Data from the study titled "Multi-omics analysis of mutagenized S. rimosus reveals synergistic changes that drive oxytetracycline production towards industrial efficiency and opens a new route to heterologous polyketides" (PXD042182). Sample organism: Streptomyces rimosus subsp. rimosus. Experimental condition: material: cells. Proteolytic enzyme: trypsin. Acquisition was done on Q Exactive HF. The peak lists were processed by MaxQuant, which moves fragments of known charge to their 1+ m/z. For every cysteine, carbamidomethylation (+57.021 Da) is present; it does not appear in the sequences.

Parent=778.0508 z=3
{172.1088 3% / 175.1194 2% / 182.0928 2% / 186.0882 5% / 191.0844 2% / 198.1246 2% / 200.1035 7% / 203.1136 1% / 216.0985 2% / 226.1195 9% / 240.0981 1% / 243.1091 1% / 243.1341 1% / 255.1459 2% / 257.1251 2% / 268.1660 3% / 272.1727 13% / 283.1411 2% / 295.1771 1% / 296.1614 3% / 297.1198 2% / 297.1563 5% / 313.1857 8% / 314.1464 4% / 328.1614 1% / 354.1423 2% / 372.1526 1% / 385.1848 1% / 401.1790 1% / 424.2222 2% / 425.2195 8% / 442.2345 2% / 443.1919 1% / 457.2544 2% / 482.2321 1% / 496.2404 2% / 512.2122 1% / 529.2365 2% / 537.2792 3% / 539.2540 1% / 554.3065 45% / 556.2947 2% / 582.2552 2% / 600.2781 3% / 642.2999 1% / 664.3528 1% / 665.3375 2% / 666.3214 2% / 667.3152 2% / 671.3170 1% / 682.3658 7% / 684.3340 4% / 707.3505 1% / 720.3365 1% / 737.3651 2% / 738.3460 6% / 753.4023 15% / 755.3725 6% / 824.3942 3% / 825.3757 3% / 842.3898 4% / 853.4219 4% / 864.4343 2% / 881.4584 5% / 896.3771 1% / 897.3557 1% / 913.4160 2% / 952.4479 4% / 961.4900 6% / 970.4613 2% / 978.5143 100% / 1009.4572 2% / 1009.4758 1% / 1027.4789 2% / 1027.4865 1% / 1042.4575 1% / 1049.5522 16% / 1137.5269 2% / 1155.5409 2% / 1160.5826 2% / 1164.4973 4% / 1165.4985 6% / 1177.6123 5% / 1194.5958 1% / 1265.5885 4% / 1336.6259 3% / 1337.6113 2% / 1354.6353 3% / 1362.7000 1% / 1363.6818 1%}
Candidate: QAIEGGQASQGQQAPQAQPGQPR
Estimated confidence: confident, 99%
Next best: n/a
PTMs: none; Calculated monoisotopic mass: 2331.1316 Da; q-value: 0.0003; Source protein: PspA/IM30 family protein (SRIMR7_30185, A0ABY3ZD84); Protein positions: 236-258; Residues the ladder does not order: Q1-A2, G5-Q7, S9-Q10, G20-Q21
Assignments: {"978.5143": "y9", "554.3065": "y5", "1049.5522": "y10", "753.4023": "y7", "272.1727": "y2", "226.1195": "int. PQ", "313.1857": "b3", "682.3658": "y6", "200.1035": "b2", "961.4900": "y9-NH3", "738.3460": "b8-NH3", "755.3725": "b8", "1177.6123": "y11", "297.1563": "int. QAP", "881.4584": "y8", "186.0882": "int. GQ", "952.4479": "b10-H2O", "314.1464": "int. QGQ", "684.3340": "b7", "1265.5885": "b13-H2O", "824.3942": "b9-H2O", "296.1614": "b3-NH3", "172.1088": "a2", "1336.6259": "b14-H2O", "1354.6353": "b14", "825.3757": "b9-NH3", "537.2792": "y5-NH3", "1137.5269": "b12-H2O", "283.1411": "int. QPG", "1337.6113": "b14-NH3", "1155.5409": "b12", "255.1459": "y2-NH3", "175.1194": "y1", "864.4343": "y8-NH3", "457.2544": "y4", "737.3651": "b8-H2O", "198.1246": "int. PQ-CO", "182.0928": "b2-H2O", "257.1251": "int. QQ", "216.0985": "int. SQ", "442.2345": "b4", "424.2222": "b4-H2O", "1160.5826": "y11-NH3", "665.3375": "y6-NH3", "1027.4789": "b11", "970.4613": "b10", "666.3214": "b7-H2O", "401.1790": "int. SQGQ", "243.1341": "int. IE", "1009.4758": "b11-H2O", "243.1091": "int. GGQ", "1362.7000": "y13", "372.1526": "int. EGGQ", "295.1771": "b3-H2O", "385.1848": "int. GQQA", "328.1614": "int. QQA"}